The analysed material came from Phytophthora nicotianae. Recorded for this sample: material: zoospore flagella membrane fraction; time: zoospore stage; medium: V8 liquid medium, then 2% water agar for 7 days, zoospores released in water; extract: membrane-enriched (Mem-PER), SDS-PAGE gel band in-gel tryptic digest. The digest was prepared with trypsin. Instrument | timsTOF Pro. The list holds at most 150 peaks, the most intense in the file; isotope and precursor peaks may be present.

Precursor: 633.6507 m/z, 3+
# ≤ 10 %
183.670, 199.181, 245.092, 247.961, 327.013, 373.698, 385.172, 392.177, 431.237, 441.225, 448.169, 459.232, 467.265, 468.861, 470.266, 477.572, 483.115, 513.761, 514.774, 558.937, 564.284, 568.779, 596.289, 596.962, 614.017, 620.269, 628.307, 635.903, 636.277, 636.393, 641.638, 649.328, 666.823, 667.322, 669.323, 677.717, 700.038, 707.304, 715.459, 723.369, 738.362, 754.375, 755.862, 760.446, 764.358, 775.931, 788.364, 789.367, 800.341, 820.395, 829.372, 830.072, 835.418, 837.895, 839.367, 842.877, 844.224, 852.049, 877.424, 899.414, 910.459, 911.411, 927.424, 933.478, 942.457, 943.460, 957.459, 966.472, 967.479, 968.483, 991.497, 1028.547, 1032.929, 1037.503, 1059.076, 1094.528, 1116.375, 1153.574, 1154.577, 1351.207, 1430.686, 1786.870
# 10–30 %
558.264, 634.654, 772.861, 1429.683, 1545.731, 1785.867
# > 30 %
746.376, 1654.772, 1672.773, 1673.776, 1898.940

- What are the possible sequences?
  - LIQDPTHGAGYPTRPEF	high, 99%

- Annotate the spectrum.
  199.181 = a2+, 373.698 = y6++, 392.177 = y3+, 470.266 = b4+, 558.264 = y15+++, 568.779 = b11-NH3++, 649.328 = y5+, 666.823 = y12++, 667.322 = b13-H2O++, 746.376 = y6+, 754.375 = b14++, 764.358 = y14-NH3++, 772.861 = y14++, 933.478 = b9+, 966.472 = y8+, 967.479 = y8+ iso1, 1037.503 = y9+, 1094.528 = y10+, 1153.574 = b11+, 1154.577 = b11+ iso1, 1429.683 = y13+, 1430.686 = y13+ iso1, 1654.772 = y15-H2O+, 1672.773 = y15+, 1673.776 = y15+ iso1, 1785.867 = y16+, 1786.870 = y16+ iso1, 1898.940 = precursor+